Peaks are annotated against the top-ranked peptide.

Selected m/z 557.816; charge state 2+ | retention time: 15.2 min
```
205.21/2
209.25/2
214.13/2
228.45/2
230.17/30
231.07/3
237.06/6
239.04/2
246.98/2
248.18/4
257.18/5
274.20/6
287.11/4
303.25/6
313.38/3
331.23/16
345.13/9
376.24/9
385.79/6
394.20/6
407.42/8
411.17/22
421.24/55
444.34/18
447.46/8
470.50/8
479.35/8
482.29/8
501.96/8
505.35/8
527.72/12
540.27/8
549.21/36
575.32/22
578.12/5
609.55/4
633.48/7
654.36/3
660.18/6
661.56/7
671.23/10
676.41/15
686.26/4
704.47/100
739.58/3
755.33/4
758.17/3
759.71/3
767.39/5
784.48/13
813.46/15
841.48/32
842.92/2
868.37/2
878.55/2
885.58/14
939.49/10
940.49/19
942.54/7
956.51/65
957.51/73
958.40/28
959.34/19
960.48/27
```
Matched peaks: 257.18 (y2-NH3), 274.20 (y2), 303.25 (a1), 331.23 (b1), 394.20 (y3-NH3), 411.17 (y3), 421.24 (b5²⁺), 444.34 (b2), 540.27 (y4), 549.21 (p-H2O²⁺), 575.32 (b3), 654.36 (y5-NH3), 671.23 (y5), 676.41 (a4), 704.47 (b4), 767.39 (y6-NH3), 784.48 (y6), 813.46 (a5), 841.48 (b5), 940.49 (b6)
Ranking:
  (tmt)-TIMEHVR (0.99)
Mods: a TMT 6/10/11-plex tag on the N-terminus; Calculated mass: 1113.6168 Da; Matched intensity: 48%; Observed mass: 1113.617 Da; Order taken from the database: none

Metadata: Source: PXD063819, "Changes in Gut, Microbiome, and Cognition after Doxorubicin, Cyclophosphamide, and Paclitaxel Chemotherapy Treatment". Taxon: Mus musculus. For digestion, trypsin was used. Acquisition instrument: Orbitrap Eclipse. Fragment tolerance: 0.5 m/z.